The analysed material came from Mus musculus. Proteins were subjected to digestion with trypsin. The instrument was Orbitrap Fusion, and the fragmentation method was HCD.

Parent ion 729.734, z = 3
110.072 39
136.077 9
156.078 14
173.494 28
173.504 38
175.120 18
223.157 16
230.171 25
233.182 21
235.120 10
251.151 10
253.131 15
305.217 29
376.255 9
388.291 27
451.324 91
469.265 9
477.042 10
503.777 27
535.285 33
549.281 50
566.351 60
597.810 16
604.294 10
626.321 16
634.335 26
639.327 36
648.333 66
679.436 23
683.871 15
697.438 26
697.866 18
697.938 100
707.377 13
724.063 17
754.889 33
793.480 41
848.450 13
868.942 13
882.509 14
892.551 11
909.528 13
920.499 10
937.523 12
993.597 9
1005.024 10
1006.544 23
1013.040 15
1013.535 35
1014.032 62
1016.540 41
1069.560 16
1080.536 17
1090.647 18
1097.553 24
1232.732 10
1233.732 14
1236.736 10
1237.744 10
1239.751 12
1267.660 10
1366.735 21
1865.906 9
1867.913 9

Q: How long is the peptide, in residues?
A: A total of 13 residues.

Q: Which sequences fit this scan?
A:
* [TMTpro]-RNQSFC[Carbamidomethyl]PTVNLDK[TMTpro] (prob. 0.99)

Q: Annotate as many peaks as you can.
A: tag ion at 305.217, y(1) at 451.324, b(5)++ at 469.265, b(6)++ at 549.281, y(2) at 566.351, b(7)++ at 597.810, b(8)-H2O++ at 639.327, b(8)++ at 648.333, y(3) at 679.436, b(9)++ at 697.866, p-NH3+++ at 724.063, b(10)++ at 754.889, y(4) at 793.480, b(12)++ at 868.942, y(5) at 892.551, a(5) at 909.528, b(5)-NH3 at 920.499, b(5) at 937.523, y(6) at 993.597, a(6) at 1069.560, b(6)-NH3 at 1080.536, y(7) at 1090.647, b(6) at 1097.553

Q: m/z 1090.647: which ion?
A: What appears at m/z 1090.647 is y(7), namely the last 7 residues (PTVNLDK), charge 1+.

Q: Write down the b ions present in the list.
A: b5, b6, b7, b8, b9, b10 and b12.